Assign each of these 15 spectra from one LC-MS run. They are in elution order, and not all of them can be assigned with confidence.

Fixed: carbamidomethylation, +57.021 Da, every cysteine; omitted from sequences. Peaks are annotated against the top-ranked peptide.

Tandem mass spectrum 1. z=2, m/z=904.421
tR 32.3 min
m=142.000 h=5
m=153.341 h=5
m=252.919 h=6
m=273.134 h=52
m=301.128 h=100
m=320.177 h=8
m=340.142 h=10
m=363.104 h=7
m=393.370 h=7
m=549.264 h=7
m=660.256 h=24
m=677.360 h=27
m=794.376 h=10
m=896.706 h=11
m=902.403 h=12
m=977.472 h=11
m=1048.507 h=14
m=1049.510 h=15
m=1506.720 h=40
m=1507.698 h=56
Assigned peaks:
a2	273.134
b2	301.128
y4	549.264
b5	660.256
y5	677.360
y8	977.472
y9	1048.507
y9 13C	1049.510
y13	1506.720
Best hit: HYTEEVAANDKECIK isolated at M+1, probable, 90%

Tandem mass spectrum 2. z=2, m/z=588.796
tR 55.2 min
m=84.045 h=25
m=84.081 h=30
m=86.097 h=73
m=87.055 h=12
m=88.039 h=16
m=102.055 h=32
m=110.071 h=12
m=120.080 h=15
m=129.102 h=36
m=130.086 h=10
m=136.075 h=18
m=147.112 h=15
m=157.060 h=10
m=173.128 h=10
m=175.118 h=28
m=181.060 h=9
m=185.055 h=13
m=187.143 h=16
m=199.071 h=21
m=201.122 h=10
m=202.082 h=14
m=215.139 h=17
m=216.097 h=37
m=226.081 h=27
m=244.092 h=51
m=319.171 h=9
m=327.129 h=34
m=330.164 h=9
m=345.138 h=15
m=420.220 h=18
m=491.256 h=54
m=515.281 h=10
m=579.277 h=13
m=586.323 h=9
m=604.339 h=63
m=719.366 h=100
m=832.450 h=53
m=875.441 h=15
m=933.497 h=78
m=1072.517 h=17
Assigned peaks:
E-H2O immonium	84.045
K-NH3 immonium	84.081
L/I immonium	86.097
D immonium	88.039
E immonium	102.055
y1-H2O	129.102
y1-NH3	130.086
y1	147.112
b2-NH3	199.071
b2	216.097
b3-H2O	327.129
b3	345.138
y6	719.366
y7	832.450
y9-NH3	1072.517
Best hit: SQEIIWDGTK, favoured, 75%; or something unlisted, outside chance, 25%

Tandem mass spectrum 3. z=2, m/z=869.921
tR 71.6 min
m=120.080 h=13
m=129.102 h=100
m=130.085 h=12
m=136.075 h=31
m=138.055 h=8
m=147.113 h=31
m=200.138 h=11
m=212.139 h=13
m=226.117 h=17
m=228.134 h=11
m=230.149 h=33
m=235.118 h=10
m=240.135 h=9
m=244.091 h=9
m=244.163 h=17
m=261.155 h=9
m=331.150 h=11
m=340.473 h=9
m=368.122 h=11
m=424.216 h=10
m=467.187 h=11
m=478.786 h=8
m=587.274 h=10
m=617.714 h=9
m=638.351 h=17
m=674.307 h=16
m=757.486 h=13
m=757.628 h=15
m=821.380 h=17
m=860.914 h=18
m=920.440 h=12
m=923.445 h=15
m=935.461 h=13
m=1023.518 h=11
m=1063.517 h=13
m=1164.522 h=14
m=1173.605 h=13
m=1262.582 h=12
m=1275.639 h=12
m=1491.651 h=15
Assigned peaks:
F immonium	120.080
y1-H2O	129.102
y1-NH3	130.085
Y immonium	136.075
y1	147.113
b2-H2O	212.139
b2	230.149
y2	261.155
y3	424.216
y4	587.274
y5	674.307
y6	821.380
precursor-NH3^2	860.914
y8	1063.517
y12-NH3	1491.651
Best hit: TKQDTTEIFSYYNK isolated at M+1, secure, 99%

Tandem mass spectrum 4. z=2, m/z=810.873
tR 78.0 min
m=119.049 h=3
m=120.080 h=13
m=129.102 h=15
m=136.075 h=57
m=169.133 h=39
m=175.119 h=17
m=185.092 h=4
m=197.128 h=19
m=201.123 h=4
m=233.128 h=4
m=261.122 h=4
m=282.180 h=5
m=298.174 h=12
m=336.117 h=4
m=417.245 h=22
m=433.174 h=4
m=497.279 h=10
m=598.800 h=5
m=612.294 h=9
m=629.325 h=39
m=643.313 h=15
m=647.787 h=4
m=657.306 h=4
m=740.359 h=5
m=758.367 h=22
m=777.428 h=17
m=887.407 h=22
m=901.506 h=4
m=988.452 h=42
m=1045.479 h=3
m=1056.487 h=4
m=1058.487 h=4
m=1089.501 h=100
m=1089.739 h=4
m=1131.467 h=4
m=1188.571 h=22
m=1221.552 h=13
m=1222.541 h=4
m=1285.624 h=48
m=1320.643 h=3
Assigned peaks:
Y immonium	136.075
int PV-CO	169.133
y1	175.119
int PV	197.128
int VT	201.123
int YP-CO	233.128
int YP	261.122
int PVT	298.174
b3	336.117
y3	417.245
b4	433.174
y5-NH3	612.294
y5	629.325
y11^2	643.313
int PVTTEE	657.306
y6-H2O	740.359
y6	758.367
y7	887.407
y8	988.452
y9	1089.501
y10	1188.571
y11	1285.624
Best hit: DGYPVTTEEPDVE[Methyl]R, probable, 85%; or something unlisted, outside chance, 15%

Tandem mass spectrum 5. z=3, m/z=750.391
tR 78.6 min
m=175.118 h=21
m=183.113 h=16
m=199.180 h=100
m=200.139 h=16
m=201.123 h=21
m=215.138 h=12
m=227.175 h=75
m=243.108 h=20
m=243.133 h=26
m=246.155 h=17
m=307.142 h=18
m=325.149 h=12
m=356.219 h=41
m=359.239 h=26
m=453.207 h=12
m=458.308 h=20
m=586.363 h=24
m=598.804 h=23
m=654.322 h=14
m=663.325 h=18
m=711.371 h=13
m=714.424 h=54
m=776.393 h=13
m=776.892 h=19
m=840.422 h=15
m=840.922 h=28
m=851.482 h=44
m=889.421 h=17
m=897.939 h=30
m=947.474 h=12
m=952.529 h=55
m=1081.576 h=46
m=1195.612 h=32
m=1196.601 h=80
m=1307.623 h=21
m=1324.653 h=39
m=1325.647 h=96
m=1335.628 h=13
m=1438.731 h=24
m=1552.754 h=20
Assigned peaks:
y1	175.118
a2	199.180
int LE-CO	215.138
b2	227.175
int NGA	243.108
int LE	243.133
y2	246.155
b3	356.219
y3	359.239
y4	458.308
y5	586.363
y10^2	598.804
y11-H2O^2	654.322
y11^2	663.325
y6	714.424
y13^2	776.892
y15^2	840.922
y7	851.482
y16-NH3^2	889.421
y16^2	897.939
y17^2	947.474
y8	952.529
y9	1081.576
y10	1196.601
y11-H2O	1307.623
y11	1325.647
y12	1438.731
y13	1552.754
Best hit: ILEVNGANIEN[Deamidated]ETHQQVIAR, secure, 98%

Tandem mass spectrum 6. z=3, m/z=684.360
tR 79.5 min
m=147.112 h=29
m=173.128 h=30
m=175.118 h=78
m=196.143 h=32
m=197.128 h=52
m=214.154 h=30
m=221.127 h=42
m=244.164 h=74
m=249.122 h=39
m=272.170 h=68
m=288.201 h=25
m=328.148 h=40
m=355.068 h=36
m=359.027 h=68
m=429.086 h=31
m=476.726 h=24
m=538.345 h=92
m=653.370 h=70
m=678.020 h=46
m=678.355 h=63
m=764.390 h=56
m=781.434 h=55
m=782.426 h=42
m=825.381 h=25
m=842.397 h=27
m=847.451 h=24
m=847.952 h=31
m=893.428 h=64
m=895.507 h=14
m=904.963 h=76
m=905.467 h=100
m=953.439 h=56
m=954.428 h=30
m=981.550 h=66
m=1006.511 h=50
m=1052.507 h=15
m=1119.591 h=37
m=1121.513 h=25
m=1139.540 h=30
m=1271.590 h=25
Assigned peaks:
y1	175.118
a2	214.154
y2	288.201
b8-H2O^2	476.726
y4	538.345
y5	653.370
precursor-H2O^3	678.020
precursor-NH3^3	678.355
y6	781.434
b7	842.397
y14^2	847.451
y14^2 13C	847.952
y15^2	904.963
y15^2 13C	905.467
y8	981.550
b9-NH3	1052.507
Best hit: QLDAEREQVSLQDIHLR isolated at M+1, secure, 98%

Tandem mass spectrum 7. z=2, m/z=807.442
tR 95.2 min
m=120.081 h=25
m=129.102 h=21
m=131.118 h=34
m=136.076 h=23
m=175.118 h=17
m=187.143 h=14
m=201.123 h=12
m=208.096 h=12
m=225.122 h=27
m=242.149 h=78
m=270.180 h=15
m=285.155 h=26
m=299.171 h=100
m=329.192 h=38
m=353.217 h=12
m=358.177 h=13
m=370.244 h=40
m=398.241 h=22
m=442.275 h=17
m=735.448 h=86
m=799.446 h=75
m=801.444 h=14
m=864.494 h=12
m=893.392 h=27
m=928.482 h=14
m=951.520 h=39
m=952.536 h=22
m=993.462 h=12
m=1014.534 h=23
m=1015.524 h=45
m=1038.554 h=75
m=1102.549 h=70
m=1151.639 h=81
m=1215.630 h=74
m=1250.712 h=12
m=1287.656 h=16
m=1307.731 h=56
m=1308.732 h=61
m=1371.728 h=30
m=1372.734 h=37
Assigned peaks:
y1	175.118
int LS	201.123
b2-NH3	225.122
b2	242.149
int GVL	270.180
int QGV	285.155
b3	299.171
y3	329.192
int PLM[Oxidation]	358.177
a4	370.244
b4	398.241
y4	442.275
y7-CH4SO	735.448
y7	799.446
y8-CH4SO	864.494
y8	928.482
y9-CH4SO	951.520
y9	1015.524
y10-CH4SO	1038.554
y10	1102.549
y11-CH4SO	1151.639
y11	1215.630
y12-CH4SO	1250.712
y13-CH4SO	1307.731
y13-CH4SO 13C	1308.732
y13	1371.728
y13 13C	1372.734
Best hit: LQGVLSSEPLM[Oxidation]LPGR isolated at M+1, secure, 98%

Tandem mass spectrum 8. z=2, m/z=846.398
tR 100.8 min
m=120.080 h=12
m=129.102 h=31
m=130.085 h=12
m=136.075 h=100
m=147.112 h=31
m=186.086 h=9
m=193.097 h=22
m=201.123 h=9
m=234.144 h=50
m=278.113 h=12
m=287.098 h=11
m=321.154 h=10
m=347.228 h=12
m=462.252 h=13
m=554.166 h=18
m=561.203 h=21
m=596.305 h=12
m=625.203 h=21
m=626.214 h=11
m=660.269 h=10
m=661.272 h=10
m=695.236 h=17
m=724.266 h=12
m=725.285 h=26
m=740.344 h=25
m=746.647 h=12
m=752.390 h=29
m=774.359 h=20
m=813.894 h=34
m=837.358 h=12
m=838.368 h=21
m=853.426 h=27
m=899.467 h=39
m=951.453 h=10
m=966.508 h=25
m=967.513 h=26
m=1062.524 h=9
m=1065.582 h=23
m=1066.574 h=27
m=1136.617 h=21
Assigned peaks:
y1-H2O	129.102
y1-NH3	130.085
Y immonium	136.075
y1	147.112
y2	234.144
y3	347.228
y4	462.252
y6	740.344
y7	853.426
y8	966.508
y8 13C	967.513
y9	1065.582
y10	1136.617
Best hit: DN[Deamidated]GMHAVIIYDDLSK, uncertain, 45%; or DNGMHAVIIYDDLSK isolated at M+1, outside chance, 20%; or something unlisted, outside chance, 35%
Deamidation and a 13C precursor both add about 1 Da.

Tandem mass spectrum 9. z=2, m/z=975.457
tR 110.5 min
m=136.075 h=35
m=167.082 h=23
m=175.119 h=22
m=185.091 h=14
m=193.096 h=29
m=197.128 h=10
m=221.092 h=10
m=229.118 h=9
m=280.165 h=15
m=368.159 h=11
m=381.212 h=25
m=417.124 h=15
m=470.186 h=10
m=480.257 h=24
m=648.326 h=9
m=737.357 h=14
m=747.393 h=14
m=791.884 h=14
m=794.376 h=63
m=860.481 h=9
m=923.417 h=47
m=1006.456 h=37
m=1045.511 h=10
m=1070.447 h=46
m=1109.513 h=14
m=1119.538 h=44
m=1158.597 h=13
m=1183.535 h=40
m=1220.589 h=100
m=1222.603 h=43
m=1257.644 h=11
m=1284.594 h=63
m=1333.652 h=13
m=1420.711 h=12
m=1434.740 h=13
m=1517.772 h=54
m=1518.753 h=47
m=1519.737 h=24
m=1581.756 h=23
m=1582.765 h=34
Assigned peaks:
Y immonium	136.075
int PS-H2O	167.082
y1	175.119
int PS	185.091
a2	193.096
b2	221.092
b3	368.159
y4	480.257
y7	737.357
y8	794.376
y9	923.417
y10-CH4SO	1006.456
y10	1070.447
y11-CH4SO	1119.538
y11	1183.535
y12-CH4SO	1220.589
y12	1284.594
y14-CH4SO	1420.711
y15	1581.756
y15 13C	1582.765
Best hit: GYFPSITLM[Oxidation]EGGAETGFR isolated at M+1, secure, 99%

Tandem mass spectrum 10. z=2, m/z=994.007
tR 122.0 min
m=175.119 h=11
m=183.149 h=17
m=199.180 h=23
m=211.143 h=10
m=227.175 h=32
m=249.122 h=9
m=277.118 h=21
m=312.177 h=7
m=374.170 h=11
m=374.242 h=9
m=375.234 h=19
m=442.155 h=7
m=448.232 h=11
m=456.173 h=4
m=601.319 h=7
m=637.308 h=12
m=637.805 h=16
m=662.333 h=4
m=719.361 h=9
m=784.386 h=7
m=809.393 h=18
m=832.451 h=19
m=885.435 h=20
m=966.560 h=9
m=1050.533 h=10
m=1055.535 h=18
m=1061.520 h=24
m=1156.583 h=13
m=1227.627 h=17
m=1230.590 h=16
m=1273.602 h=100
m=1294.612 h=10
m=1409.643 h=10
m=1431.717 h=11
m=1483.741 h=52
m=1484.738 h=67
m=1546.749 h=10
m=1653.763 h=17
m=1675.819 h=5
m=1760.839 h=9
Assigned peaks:
y1	175.119
int PI-CO	183.149
a2	199.180
int PI	211.143
b2	227.175
int FE-CO	249.122
int FE	277.118
int FEP	374.170
b3	374.242
y3	375.234
int PDND	442.155
y12^2	637.308
y12^2 13C	637.805
y7	719.361
y8	832.451
y10	1061.520
y12	1273.602
y14	1483.741
y14 13C	1484.738
Best hit: LIFEPIPDNDLGTADSLR isolated at M+1, outside chance, 25%; or something unlisted, favoured, 75%

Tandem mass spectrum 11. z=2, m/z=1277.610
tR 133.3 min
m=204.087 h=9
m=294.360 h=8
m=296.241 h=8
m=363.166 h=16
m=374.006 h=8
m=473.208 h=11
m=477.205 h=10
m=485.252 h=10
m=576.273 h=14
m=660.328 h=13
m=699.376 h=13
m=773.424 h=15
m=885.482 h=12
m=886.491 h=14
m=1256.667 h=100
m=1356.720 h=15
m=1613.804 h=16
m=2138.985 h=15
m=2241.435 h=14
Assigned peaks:
b3	363.166
b4	477.205
b5	576.273
y6	660.328
y7	773.424
y8	886.491
y11	1256.667
y14	1613.804
Best hit: SFQNVN[Deamidated]SYEEVPSWLLAQAQDK, uncertain, 60%; or SFQNVNSYEEVPSWLLAQAQDK isolated at M+1, outside chance, 30%
Deamidation and a 13C precursor both add about 1 Da.

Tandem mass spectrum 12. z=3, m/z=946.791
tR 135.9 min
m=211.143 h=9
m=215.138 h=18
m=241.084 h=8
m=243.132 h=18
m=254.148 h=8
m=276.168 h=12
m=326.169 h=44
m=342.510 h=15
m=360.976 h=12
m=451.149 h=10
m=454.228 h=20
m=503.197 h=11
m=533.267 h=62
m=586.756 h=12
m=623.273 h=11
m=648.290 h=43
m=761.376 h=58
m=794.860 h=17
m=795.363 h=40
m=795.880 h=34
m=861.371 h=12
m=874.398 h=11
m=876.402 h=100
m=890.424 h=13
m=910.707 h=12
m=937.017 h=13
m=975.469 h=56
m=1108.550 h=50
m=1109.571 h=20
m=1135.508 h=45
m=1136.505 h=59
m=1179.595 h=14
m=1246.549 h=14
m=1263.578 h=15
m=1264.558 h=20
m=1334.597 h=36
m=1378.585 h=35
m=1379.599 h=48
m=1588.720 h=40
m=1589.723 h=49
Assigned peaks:
int LP	211.143
a2	215.138
b2	243.132
y2	276.168
int PLD	326.169
int PLDQ	454.228
y4	533.267
y10-H2O^2	623.273
y5	648.290
y6	761.376
y13^2	794.860
y13^2 13C	795.363
y7	876.402
y8	975.469
y9	1135.508
y9 13C	1136.505
y10-NH3	1246.549
y10	1263.578
y11	1378.585
y11 13C	1379.599
y13	1588.720
y13 13C	1589.723
Best hit: EILTTEYVEGLPLDQCVDLDQETR isolated at M+2, probable, 90%

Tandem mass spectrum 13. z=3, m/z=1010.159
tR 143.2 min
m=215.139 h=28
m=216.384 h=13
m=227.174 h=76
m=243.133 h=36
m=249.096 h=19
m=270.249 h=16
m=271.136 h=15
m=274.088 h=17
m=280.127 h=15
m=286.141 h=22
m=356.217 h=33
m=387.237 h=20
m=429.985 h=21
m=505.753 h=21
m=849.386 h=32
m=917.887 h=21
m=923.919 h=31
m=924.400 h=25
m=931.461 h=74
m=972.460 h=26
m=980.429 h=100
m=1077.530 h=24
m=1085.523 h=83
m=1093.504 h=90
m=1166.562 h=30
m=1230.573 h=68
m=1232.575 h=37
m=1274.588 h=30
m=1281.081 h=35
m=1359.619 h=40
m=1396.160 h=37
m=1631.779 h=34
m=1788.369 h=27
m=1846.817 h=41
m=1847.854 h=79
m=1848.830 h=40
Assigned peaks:
int IT	215.139
b2	227.174
int LE	243.133
b3	356.217
y7	849.386
y16^2	923.919
y8	980.429
y19^2	1085.523
y9	1093.504
y10	1230.573
y11	1359.619
y16	1846.817
Best hit: ILELDNCPLITDASLEHLMGCQSLER isolated at M+1, probable, 85%; or something unlisted, outside chance, 15%

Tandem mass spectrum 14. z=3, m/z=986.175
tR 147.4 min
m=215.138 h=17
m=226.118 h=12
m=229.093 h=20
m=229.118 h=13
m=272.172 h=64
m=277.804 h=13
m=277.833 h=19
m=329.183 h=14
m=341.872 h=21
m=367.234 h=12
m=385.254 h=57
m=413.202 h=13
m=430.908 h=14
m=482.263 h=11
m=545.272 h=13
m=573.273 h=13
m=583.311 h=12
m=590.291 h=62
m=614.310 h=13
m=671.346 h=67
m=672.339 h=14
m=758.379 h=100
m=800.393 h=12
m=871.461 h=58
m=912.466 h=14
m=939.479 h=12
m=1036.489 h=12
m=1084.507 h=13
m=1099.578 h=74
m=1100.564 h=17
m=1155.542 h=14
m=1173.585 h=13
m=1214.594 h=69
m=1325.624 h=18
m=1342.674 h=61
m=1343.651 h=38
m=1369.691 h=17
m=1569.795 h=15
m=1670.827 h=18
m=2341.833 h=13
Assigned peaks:
b2	215.138
int NN	229.093
int DI	229.118
y2	272.172
b3	329.183
int PLGV	367.234
y3	385.254
y4-H2O	482.263
b5-NH3	573.273
int PLGVDT	583.311
b5	590.291
y6	671.346
y7	758.379
y8	871.461
b9-NH3	939.479
y10	1099.578
y11	1214.594
y12-NH3	1325.624
y12	1342.674
b13-NH3	1369.691
y14	1569.795
y15	1670.827
Best hit: TLNNFPLGVDTLTNLQDIDLSGNDLPR isolated at M+1, probable, 95%

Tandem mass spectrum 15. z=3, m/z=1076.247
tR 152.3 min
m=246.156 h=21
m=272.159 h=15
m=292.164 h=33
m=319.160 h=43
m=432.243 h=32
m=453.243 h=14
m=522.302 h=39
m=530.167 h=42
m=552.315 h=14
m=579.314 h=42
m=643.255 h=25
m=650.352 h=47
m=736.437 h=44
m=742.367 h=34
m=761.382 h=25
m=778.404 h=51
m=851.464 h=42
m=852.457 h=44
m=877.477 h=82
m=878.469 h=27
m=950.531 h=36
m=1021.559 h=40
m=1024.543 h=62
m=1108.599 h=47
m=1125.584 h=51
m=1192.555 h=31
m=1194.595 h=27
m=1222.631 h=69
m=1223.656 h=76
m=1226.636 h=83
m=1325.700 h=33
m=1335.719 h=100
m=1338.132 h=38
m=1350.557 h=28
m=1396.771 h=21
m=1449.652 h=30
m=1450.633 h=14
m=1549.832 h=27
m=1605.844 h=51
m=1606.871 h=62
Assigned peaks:
y2	246.156
b3	272.159
int PAAVGG	453.243
y4	522.302
y6	736.437
b8	742.367
y7	851.464
y8	950.531
y9	1021.559
y10	1108.599
b13	1194.595
y11	1222.631
y12	1335.719
y15	1605.844
Best hit: SALAEGNVNPAAVGGVVIGNVLNSAVDTIYIAR isolated at M+2, probable, 85%; or something unlisted, outside chance, 15%

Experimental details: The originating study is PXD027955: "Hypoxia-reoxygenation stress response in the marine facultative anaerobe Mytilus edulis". The sample derives from Mytilus edulis. Sample details: material: digestive gland mitochondria; extract: phosphoprotein enrichment; treatment: normoxic control. enzyme=trypsin. The peptides were measured on Q Exactive.